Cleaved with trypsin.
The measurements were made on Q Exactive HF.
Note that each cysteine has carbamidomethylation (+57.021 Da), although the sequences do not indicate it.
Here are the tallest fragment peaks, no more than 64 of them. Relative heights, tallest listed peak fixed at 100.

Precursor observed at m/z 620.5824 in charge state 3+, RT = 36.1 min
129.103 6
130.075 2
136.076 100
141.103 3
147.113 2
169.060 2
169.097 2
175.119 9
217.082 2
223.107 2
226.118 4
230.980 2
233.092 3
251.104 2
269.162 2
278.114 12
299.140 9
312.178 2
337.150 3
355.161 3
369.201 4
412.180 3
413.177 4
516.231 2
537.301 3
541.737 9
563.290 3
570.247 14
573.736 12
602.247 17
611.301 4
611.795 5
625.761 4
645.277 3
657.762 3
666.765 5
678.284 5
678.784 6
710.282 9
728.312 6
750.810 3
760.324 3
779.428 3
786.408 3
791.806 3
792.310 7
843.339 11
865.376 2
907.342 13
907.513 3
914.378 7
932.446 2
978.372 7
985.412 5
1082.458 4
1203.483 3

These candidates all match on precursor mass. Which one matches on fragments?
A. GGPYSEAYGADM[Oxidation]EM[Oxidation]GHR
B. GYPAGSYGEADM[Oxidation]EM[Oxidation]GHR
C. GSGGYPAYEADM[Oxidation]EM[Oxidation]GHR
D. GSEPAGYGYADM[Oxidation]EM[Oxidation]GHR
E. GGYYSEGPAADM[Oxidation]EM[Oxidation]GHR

Result: E, GGYYSEGPAADM[Oxidation]EM[Oxidation]GHR. Totals of matched b and y ions: 8 for A, 8 for B, 8 for C, 8 for D and 15 for E.

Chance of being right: 99%
Marked peaks: {"136.076": "Imm-Y", "141.103": "internal-PA-CO", "169.097": "internal-PA", "175.119": "y1", "217.082": "internal-SE", "223.107": "internal-YS-CO", "226.118": "internal-GPA", "233.092": "internal-YS-H2O", "251.104": "internal-YS", "278.114": "b3", "312.178": "y2", "355.161": "internal-EGPA", "369.201": "y3", "516.231": "y4", "541.737": "y10-CH4SO^2+", "570.247": "y11-CH4SO^2+", "573.736": "y10^2+", "602.247": "y11^2+", "645.277": "y5", "657.762": "y12-H2O^2+", "666.765": "y12^2+", "678.284": "y13-CH4SO^2+", "678.784": "y13-CH4SO^2+ isotope", "710.282": "y13^2+", "728.312": "y6-CH4SO", "791.806": "y14^2+", "792.310": "y6", "843.339": "y7-CH4SO", "907.342": "y7", "914.378": "y8-CH4SO", "978.372": "y8", "985.412": "y9-CH4SO", "1203.483": "y11"}